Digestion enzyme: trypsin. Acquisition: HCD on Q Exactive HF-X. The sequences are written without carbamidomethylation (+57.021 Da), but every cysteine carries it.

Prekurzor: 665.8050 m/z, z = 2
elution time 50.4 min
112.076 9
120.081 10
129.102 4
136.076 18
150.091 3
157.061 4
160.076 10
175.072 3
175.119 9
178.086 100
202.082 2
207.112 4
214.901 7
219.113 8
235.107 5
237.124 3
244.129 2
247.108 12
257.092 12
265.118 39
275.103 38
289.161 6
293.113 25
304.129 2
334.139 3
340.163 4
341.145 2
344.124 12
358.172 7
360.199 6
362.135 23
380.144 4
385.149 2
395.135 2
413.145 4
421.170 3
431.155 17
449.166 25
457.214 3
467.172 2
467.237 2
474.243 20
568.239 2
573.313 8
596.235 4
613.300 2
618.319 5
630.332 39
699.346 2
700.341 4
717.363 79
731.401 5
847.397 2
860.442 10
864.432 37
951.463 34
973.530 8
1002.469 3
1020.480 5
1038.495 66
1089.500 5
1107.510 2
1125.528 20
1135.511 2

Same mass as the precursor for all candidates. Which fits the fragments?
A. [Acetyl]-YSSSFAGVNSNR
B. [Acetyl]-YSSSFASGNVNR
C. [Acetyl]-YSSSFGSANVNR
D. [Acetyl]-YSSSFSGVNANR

Best fit: D
Matches (b and y ions) = 10 for A, 10 for B, 11 for C and 14 for D.

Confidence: 0.85
Fragment assignments: 120.08 -> imm(F) | 136.08 -> imm(Y) | 157.06 -> internal SS-H2O | 175.07 -> internal SS | 175.12 -> y1 | 178.09 -> a1 | 207.11 -> internal SF-CO | 235.11 -> internal SF | 244.13 -> internal SGV | 265.12 -> a2 | 275.10 -> b2-H2O | 289.16 -> y2 | 293.11 -> b2 | 358.17 -> internal SGVN | 360.20 -> y3 | 362.14 -> b3-H2O | 380.14 -> b3 | 449.17 -> b4-H2O | 457.21 -> y4-NH3 | 467.17 -> b4 | 474.24 -> y4 | 573.31 -> y5 | 596.24 -> b5-H2O | 613.30 -> y6-NH3 | 630.33 -> y6 | 699.35 -> y7-H2O | 700.34 -> y7-NH3 | 717.36 -> y7 | 864.43 -> y8 | 951.46 -> y9 | 1020.48 -> y10-H2O | 1038.50 -> y10 | 1107.51 -> y11-H2O | 1125.53 -> y11